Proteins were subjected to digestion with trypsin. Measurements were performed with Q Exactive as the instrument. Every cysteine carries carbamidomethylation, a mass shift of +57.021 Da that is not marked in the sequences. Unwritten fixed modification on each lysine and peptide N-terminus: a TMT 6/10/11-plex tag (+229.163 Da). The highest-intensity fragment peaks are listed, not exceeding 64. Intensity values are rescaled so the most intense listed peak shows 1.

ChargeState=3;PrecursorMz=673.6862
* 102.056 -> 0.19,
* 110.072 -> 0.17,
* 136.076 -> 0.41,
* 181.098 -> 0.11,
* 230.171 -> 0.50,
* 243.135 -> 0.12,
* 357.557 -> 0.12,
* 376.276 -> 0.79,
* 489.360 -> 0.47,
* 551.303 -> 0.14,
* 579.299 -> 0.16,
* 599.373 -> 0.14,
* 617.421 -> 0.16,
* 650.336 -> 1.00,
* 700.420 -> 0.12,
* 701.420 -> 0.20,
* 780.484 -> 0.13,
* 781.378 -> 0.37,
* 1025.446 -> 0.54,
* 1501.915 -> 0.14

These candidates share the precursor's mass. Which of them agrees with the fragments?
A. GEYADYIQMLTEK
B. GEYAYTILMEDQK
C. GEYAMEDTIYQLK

Best fit: C
How many b and y ions match? 3 for A, 3 for B and 8 for C.

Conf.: firm, 99%
Assignments: 650.336 b4, 376.276 y1, 1025.446 b7, 230.171 whole tag, 489.360 y2, 136.076 imm. Y, 781.378 b5, 102.056 imm. E, 617.421 y3, 579.299 b3, 551.303 a3, 780.484 y4